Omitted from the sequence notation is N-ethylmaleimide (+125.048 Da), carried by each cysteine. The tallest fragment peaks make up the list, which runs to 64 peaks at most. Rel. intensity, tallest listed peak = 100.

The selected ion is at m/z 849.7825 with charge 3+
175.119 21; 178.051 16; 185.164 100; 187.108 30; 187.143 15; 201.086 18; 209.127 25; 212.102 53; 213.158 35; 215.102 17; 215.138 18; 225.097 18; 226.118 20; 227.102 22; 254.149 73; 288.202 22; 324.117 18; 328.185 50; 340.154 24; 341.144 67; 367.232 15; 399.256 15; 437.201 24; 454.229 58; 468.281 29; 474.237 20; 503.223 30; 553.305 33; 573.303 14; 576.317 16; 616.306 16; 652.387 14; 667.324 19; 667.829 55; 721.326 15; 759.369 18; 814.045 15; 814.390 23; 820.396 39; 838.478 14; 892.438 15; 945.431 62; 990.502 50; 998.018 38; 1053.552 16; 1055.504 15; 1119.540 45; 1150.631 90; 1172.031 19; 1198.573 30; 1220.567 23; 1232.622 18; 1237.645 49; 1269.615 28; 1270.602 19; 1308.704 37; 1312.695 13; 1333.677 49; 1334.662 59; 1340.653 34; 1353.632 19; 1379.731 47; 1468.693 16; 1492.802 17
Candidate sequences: {"NPELVPQNYIAASPSQSVVQHLR": 0.99}
Modified residues: none | Elemental formula: C112H179N33O35 | Error: +0.6 ppm | Share of listed intensity explained: 35% | Bonds covered: 14 of 22 | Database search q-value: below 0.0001
Ions assigned: y1 175.119 | y2 288.202 | y5 652.387 | y7 838.478 | y10 1150.631 | y11 1237.645 | y12 1308.704 | y13 1379.731 | y14 1492.802 | y18(2+) 998.018 | b2 212.102 | b3 341.144 | b4 454.229 | b5 553.305 | b8 892.438 | b9 1055.504 | b3-NH3 324.117 | b4-NH3 437.201 | internal PQNY 503.223 | internal PQNYI 616.306

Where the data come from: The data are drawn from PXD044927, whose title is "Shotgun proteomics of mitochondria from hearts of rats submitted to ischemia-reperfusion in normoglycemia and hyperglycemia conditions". Taxon: Rattus norvegicus. Study of how hyperglycemia affects heart sensitivity to ischemia-reperfusion. Isolated rat hearts were perfused ex vivo with normoglycemic or hyperglycemic Krebs-Henseleit buffer and submitted to ischemia-reperfusion, and cardiac mitochondria were analysed by label-free shotgun proteomics. Recorded for this sample: material: cardiac mitochondria; treatment: ex vivo ischemia-reperfusion; medium: hyperglycemic Krebs-Henseleit buffer. Protease for the digest: trypsin. Instrument of acquisition: Q Exactive HF.